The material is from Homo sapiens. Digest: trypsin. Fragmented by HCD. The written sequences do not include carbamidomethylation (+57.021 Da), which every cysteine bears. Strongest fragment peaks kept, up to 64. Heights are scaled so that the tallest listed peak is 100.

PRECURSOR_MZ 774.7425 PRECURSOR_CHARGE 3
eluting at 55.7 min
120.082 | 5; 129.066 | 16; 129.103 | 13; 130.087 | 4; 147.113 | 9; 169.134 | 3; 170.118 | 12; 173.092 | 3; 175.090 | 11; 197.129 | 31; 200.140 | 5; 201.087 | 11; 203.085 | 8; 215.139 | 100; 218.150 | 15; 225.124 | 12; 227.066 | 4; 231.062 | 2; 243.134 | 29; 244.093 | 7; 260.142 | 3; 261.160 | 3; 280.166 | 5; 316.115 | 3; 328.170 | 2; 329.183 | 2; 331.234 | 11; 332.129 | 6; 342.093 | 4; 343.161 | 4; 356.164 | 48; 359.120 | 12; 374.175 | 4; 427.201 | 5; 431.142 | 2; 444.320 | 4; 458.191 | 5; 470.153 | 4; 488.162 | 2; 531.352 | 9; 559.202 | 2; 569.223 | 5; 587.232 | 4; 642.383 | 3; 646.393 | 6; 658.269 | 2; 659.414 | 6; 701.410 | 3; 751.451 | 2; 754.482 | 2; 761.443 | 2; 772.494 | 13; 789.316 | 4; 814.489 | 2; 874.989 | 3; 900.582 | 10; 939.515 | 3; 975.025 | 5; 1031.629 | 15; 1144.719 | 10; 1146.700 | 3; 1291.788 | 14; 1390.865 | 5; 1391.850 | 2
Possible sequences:
- EIMAEDDQVFLMKLQSLLAK, probability 99%
Modifications: none; Molecular formula: C103H172N24O32S2; Theoretical neutral mass: 2321.2011 Da; Mass error: +2.0 ppm; Share of listed intensity explained: 81%; Cleavages seen: 16 of 19; Species: Homo sapiens; Precursor neutral mass: 2321.206 Da
Ion assignments: 215.14 a2; 356.16 b3-H2O; 243.13 b2; 218.15 y2; 1031.63 y9; 1291.79 y11; 129.10 y1-H2O; 772.49 y7; 359.12 DDQ internal; 225.12 b2-H2O; 201.09 AE internal; 175.09 MA-CO internal; 331.23 y3; 1144.72 y10; 900.58 y8; 147.11 y1; 531.35 y5; 203.09 MA internal; 244.09 DQ internal; 332.13 MAE internal; 659.41 y6; 646.39 y11 2+; 975.03 y17 2+; 1390.87 y12; 458.19 DDQV internal; 120.08 Imm-F; 200.14 y2-H2O; 427.20 b4-H2O; 444.32 y4; 343.16 DQV internal; 130.09 y1-NH3; 374.18 b3; 939.52 y16 2+; 260.14 MK internal; 642.38 y6-NH3; 316.12 AED internal; 173.09 AE-CO internal; 261.16 FL internal; 874.99 y15 2+; 754.48 y7-H2O; 488.16 EDDQ internal; 329.18 LQS internal; 231.06 DD internal; 751.45 y13-NH3 2+; 431.14 AEDD internal